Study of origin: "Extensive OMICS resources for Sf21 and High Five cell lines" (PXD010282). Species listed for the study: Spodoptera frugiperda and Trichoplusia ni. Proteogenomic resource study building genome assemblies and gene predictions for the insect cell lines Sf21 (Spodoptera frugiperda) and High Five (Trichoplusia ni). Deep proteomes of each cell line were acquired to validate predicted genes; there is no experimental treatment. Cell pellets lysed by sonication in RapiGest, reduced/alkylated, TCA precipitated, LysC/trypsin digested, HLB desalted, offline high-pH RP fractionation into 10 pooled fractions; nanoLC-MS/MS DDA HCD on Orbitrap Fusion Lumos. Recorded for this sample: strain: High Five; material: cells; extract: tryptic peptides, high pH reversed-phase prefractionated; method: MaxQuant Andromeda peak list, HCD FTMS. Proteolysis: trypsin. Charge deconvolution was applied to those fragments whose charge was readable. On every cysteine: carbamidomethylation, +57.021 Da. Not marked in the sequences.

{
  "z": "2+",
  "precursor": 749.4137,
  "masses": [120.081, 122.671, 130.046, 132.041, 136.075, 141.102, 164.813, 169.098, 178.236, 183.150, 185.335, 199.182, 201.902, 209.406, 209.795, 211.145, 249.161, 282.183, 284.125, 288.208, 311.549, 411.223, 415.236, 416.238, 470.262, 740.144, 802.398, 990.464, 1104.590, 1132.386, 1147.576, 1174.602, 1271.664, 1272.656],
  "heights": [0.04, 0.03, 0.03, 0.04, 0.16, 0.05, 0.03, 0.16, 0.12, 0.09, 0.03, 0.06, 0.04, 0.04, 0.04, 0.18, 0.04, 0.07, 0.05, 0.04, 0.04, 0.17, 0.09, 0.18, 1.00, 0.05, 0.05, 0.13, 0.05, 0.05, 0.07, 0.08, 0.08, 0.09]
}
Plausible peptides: {"ILPALEIYDPPEK": "90%"}
PTMs: none
Calculated mass: 1496.8126 Da
Cleavages seen: 4 of 12
Measured neutral mass: 1496.813 Da
Stretches of unproven order: A4-L5, E6-D9, P10-K13
Fragment ions: 136.075 -> Y immonium, 141.102 -> int PA-CO, 169.098 -> int PA, 183.150 -> int LP-CO, 199.182 -> a(2), 211.145 -> int LP, 282.183 -> int LPA, 411.223 -> int PALE, 470.262 -> y(4), 990.464 -> y(8), 1174.602 -> y(10), 1271.664 -> y(11)